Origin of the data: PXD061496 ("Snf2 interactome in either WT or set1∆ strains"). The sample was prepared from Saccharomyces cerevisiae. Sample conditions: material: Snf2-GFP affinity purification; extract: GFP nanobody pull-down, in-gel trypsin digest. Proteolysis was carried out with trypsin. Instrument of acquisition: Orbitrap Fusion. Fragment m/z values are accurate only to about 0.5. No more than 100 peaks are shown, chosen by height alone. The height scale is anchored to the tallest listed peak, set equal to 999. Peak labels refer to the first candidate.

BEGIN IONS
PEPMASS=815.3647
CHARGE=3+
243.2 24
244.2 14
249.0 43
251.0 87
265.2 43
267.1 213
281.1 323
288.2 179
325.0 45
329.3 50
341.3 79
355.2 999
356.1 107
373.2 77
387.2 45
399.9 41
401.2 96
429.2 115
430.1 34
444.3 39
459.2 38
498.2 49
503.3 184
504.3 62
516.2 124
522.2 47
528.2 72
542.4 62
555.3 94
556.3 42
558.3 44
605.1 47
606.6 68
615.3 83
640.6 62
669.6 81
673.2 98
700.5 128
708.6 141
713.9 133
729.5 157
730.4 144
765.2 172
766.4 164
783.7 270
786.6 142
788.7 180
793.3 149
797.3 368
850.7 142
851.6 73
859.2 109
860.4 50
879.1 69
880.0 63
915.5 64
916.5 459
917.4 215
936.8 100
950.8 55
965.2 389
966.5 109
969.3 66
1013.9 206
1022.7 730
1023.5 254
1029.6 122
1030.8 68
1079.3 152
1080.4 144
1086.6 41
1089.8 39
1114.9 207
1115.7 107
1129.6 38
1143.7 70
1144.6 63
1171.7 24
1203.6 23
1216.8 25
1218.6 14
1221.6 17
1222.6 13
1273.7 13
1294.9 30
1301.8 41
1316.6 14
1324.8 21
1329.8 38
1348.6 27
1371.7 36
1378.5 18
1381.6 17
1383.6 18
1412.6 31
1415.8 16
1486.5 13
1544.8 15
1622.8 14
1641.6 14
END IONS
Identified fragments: no ion series assigned
Proposed peptides: unidentified
Observed mass: 2443.072 Da